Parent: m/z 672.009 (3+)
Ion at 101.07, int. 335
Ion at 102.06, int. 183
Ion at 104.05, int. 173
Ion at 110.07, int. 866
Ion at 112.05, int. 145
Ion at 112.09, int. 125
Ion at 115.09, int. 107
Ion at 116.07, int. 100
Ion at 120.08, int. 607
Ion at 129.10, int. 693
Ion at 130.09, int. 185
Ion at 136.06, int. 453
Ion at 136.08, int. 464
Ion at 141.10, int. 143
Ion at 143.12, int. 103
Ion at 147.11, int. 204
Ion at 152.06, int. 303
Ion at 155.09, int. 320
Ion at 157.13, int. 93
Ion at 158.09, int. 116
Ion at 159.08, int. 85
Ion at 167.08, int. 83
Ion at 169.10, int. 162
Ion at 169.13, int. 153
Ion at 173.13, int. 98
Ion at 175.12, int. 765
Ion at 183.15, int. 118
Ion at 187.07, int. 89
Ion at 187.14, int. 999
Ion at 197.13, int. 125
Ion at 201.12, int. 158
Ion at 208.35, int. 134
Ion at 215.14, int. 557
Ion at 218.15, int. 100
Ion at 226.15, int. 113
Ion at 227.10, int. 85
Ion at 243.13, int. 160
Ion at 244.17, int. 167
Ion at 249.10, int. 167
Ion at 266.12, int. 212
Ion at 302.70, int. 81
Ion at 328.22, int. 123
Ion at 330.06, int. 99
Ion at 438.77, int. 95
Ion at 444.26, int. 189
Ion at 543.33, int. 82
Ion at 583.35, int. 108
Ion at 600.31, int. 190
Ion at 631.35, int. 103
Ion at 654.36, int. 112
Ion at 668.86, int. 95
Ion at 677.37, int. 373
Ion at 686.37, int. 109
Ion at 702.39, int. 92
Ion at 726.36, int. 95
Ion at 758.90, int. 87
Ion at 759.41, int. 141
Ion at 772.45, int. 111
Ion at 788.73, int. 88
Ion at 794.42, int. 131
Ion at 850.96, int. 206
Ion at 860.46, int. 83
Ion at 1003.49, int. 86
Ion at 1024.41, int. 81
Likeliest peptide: LELEQEGLVDADASQLAGR
Conf.: 90%
Next best: none
Mods: none | Chemical formula: C84H140N24O33 | Bonds covered: 5 of 18 | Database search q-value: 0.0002 | Source protein: ATP phosphoribosyltransferase (his-2, Q7SDF1) | Protein positions: 163-181 | Taxon: Neurospora crassa | Residues the ladder does not order: L1-E2, L3-V9, D10-D12, S14-G18
Assignments: 101.07 (Q immonium); 102.06 (E immonium); 112.09 (R-NH3 immonium); 158.09 (y1-NH3); 175.12 (y1); 215.14 (a2); 243.13 (b2); 328.22 (a3); 631.35 (y6); 702.39 (y7); 1003.49 (y10)

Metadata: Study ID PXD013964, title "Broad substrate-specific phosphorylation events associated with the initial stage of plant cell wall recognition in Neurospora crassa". Species sampled: Neurospora crassa. Experimental condition: strain: FGSC 2489; genotype: wild type; medium: Vogel's salts, pre-grown on 2% sucrose; treatment: D-galacturonic acid + L-rhamnose; dose: 1 mM each; time: 2 minute; extract: IMAC phosphopeptide enrichment. Protease used: trypsin. The spectra were recorded on Q Exactive.